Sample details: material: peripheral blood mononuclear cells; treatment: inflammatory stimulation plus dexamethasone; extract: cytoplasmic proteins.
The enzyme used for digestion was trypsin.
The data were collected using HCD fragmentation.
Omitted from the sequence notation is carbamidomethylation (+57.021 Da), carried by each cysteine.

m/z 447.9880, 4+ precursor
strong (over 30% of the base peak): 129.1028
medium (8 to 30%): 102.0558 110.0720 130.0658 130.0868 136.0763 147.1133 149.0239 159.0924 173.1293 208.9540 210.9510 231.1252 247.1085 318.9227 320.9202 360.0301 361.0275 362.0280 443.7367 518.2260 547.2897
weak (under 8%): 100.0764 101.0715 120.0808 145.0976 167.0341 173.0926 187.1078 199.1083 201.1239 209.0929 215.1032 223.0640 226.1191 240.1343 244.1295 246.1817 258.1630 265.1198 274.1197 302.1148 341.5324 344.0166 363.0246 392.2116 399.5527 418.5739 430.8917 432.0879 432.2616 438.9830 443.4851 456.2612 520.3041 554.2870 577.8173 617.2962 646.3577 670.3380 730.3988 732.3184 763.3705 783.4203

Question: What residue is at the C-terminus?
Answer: That is lysine (K).

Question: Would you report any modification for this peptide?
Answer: Negative.

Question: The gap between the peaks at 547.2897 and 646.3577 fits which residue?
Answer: Here the gap is 99.0680, a match for valine (V) with its residue mass of 99.0684.

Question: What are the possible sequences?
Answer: EYKDVDKKHVDWVK 99%

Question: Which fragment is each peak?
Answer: y1 147.1133, y2 246.1817, y3 432.2616, y4 547.2897, y5 646.3577, y6 783.4203, y6^2 392.2116, y7^2 456.2612, y8^2 520.3041, y9^2 577.8173, y10^3 418.5739, y1-H2O 129.1028, y1-NH3 130.0868, b4-H2O 518.2260, b5-H2O 617.2962, b6-H2O 732.3184, b11-H2O^2 670.3380, b12-H2O^2 763.3705, a1 102.0558, a2 265.1198, precursor-H2O^4 443.4851, precursor-NH3^4 443.7367, immonium H 110.0720, immonium Y 136.0763, immonium W 159.0924

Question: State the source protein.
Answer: Adenylyl cyclase-associated protein 1 (CAP1, Q01518), residues 171 to 184.

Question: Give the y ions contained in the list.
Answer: y1, y2, y3, y4, y5, y6, y7, y8, y9 and y10.